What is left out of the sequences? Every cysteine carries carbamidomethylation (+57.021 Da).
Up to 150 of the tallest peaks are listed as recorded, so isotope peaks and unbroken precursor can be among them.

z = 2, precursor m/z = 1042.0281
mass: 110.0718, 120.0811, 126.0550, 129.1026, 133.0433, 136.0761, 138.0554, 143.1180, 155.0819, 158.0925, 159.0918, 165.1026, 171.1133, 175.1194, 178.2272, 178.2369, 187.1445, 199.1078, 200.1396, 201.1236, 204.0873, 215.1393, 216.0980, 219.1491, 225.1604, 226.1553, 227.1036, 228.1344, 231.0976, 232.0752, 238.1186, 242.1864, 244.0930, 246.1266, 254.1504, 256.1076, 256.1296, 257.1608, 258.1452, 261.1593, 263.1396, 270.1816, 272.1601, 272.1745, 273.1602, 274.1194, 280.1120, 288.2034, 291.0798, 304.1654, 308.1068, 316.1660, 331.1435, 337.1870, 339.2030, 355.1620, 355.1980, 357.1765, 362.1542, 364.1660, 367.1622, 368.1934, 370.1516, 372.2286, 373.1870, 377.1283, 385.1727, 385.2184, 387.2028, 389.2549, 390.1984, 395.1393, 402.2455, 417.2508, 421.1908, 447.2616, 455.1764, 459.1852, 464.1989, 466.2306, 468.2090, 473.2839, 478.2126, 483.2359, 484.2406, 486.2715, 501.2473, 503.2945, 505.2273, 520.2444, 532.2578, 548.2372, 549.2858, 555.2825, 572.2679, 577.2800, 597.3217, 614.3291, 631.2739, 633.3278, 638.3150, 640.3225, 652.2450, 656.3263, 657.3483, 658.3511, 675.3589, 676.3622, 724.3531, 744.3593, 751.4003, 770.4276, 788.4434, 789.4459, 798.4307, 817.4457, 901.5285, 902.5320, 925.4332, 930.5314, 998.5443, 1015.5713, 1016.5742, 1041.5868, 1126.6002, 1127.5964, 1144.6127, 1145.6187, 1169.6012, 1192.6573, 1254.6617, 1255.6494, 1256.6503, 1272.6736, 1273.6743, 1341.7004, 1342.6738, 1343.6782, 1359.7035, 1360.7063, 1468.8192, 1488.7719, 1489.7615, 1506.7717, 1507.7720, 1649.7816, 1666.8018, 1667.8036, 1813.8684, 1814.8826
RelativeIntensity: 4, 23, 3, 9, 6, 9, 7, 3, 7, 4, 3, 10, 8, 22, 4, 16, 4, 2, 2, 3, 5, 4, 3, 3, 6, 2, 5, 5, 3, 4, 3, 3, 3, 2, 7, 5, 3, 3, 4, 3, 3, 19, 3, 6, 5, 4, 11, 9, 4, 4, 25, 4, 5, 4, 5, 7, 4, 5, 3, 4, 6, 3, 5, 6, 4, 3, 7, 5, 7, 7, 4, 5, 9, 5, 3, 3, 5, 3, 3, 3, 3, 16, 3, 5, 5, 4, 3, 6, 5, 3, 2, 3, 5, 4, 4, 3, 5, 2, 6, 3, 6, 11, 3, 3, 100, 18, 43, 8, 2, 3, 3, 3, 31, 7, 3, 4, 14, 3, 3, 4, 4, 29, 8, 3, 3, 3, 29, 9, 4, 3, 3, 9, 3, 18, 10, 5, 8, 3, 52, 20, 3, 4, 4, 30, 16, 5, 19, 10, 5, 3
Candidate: LGVFCFSQENIIW[+15.9949]ANLR
Confidence in the match: high
Alternative assignments: none close
PTMs: oxidation on W13; Precursor error: +2.9 ppm; Explained intensity: 58%; Bond coverage: 15 of 16; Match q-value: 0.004; Order not fixed by the main ion series: L1-G2
Peak assignments: immonium F (120.0811); immonium C(cam) (133.0433); a2 (143.1180); y1-NH3 (158.0925); immonium W (159.0918); b2 (171.1133); y1 (175.1194); internal-NI-CO (200.1396); internal-SQ (216.0980); internal-NI (228.1344); a3 (242.1864); internal-EN (244.0930); internal-W[+15.9949]A-CO (246.1266); b3 (270.1816); internal-W[+15.9949]A (274.1194); internal-FC-CO (280.1120); y2 (288.2034); internal-GVF (304.1654); internal-FC (308.1068); internal-IW[+15.9949] (316.1660); internal-ENI (357.1765); internal-CFS-H2O (377.1283); y3-NH3 (385.2184); internal-IW[+15.9949]A (387.2028); a4 (389.2549); internal-CFS (395.1393); y3 (402.2455); b4 (417.2508); internal-FCF (455.1764); internal-SQEN (459.1852); internal-GVFC (464.1989); y4 (473.2839); internal-IW[+15.9949]AN (501.2473); a5 (549.2858); b5 (577.2800); y5 (675.3589); y5 iso1 (676.3622); b6 (724.3531); y6 (788.4434); y6 iso1 (789.4459); y7 (901.5285); y7 iso1 (902.5320); y8-NH3 (998.5443); y8 (1015.5713); y8 iso1 (1016.5742); y9-H2O (1126.6002); y9-H2O iso1 (1127.5964); y9 (1144.6127); y9 iso1 (1145.6187); y10-H2O (1254.6617); y10-NH3 (1255.6494); y10-NH3 iso1 (1256.6503); y10 (1272.6736); y10 iso1 (1273.6743); y11-H2O (1341.7004); y11-NH3 (1342.6738); y11-NH3 iso1 (1343.6782); y11 (1359.7035); y11 iso1 (1360.7063); y12-H2O (1488.7719); y12 (1506.7717); y12 iso1 (1507.7720); y13-NH3 (1649.7816); y13 (1666.8018); y13 iso1 (1667.8036); y14 (1813.8684); y14 iso1 (1814.8826)

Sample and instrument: The sample comes from Homo sapiens. Experimental condition: material: nucleus pulposus; treatment: ex vivo explant culture with heavy arginine and lysine in hypoxia (1% oxygen); time: 7 days; medium: arginine- and lysine-free alpha-MEM with 10% dialysed FBS, Arg6 and Lys4. The digesting enzyme was trypsin. Spectra from Orbitrap Fusion Lumos, fragmentation method HCD.